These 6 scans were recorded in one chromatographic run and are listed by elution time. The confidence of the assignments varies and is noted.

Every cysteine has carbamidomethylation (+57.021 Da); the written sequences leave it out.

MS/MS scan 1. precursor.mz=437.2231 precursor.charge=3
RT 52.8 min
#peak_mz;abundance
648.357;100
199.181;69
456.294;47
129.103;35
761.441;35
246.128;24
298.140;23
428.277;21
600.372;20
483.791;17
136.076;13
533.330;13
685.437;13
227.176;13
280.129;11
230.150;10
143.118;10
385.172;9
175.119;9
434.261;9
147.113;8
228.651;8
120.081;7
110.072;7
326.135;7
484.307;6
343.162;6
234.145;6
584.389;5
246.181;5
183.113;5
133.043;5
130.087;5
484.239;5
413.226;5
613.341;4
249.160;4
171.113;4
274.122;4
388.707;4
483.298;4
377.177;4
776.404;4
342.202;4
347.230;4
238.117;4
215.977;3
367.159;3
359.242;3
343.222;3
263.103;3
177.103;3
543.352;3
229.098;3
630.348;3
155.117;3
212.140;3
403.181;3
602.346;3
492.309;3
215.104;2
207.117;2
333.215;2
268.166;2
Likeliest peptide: none found
A peptide near this m/z would explain some peaks: IIDVSTVK (2+), giving y1 147.113, b2 227.176, y2 246.181, b3 342.202, y3 347.230, y4 434.261, y5 533.330, y6 648.357, y7 761.441

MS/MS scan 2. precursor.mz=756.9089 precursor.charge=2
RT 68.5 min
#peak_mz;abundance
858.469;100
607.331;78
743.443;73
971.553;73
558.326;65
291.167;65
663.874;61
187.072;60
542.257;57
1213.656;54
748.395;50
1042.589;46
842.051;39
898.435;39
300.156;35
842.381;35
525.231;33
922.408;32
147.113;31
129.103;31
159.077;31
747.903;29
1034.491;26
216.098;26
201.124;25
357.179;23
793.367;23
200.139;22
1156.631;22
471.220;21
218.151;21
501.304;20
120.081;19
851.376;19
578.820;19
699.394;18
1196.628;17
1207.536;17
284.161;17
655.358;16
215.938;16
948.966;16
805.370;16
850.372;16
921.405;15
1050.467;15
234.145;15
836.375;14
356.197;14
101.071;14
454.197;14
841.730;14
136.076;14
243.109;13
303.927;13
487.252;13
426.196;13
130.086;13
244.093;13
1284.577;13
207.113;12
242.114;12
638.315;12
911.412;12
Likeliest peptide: not identified

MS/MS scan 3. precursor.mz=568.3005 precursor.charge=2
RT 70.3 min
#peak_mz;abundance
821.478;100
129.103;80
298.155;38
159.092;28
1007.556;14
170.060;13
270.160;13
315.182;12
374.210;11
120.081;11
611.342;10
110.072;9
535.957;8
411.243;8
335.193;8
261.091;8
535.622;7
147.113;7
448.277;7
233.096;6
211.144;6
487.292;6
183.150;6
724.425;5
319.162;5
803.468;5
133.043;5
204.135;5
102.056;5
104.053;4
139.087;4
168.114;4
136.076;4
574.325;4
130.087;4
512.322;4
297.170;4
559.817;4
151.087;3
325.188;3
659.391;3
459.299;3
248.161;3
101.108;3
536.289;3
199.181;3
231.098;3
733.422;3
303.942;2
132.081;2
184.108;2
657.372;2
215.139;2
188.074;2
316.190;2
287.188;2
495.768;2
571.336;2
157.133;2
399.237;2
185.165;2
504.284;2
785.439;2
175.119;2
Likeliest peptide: not identified
A peptide near this m/z would explain some peaks: KWPLYLSTK (2+), giving y1 147.113, y2 248.161, b2 315.182, y3 335.193, y4 448.277, y5 611.342, y6 724.425, y7 821.478, y8 1007.556

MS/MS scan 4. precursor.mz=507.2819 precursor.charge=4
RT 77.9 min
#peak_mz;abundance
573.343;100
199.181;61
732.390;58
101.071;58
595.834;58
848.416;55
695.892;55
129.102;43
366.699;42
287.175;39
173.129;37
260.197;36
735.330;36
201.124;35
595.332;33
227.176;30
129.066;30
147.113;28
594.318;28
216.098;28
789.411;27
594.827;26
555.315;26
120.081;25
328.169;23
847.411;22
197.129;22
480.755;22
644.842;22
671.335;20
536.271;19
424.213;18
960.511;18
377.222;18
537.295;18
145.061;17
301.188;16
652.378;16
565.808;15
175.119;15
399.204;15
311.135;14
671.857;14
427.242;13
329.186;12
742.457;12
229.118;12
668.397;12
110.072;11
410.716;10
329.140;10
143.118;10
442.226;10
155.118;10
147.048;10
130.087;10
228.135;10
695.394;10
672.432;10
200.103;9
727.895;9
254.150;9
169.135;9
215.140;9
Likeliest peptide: no peptide assigned

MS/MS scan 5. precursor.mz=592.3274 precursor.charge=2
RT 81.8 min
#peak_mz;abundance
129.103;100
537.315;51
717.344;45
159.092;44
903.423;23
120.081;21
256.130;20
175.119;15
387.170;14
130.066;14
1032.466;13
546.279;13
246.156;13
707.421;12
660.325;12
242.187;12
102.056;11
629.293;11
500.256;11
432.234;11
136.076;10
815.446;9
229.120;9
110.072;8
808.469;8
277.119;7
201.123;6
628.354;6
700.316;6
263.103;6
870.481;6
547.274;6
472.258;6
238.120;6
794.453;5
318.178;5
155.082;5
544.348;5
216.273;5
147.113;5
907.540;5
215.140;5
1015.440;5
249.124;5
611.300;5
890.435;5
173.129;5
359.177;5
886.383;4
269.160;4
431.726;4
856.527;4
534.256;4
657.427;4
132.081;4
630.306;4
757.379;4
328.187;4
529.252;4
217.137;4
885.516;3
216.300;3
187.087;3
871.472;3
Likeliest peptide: none found
A peptide near this m/z would explain some peaks: LKPGTMIEWGNNWAR (3+), giving y1 175.119, b2 242.187, y2 246.156, y3 432.234, y4 546.279, y5 660.325, y6 717.344, b8 870.481, y7 903.423, y8 1032.466

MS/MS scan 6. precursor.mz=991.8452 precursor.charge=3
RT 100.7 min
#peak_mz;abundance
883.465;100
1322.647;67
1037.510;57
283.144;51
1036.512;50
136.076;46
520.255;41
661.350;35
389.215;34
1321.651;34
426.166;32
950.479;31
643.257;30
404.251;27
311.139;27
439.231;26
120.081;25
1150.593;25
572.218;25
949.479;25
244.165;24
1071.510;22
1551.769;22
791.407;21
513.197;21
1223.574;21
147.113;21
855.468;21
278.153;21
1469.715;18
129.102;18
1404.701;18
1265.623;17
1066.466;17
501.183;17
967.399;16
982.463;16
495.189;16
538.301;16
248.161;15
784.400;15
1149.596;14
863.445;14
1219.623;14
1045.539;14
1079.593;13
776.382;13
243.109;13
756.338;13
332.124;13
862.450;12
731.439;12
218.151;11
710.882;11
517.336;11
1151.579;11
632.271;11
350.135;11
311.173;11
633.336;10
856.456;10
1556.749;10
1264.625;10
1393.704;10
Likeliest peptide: not identified
A peptide near this m/z would explain some peaks: YFDSFGDLSSASAIMGNAK (2+), giving y1 147.113, y2 218.151, b2 311.139, y4 389.215, b3 426.166, b4 513.197, y5 520.255, y6 633.336, y8 791.407, y9 862.450, y10 949.479, y11 1036.512, y12 1149.596, y13 1264.625

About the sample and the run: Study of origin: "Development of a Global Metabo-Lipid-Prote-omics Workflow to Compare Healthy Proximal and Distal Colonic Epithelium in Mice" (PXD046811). Biological source: Mus musculus. Sample conditions: genotype: wild type; health: healthy. Proteolysis was carried out with trypsin. Fragmentation: HCD; instrument: Q Exactive HF-X.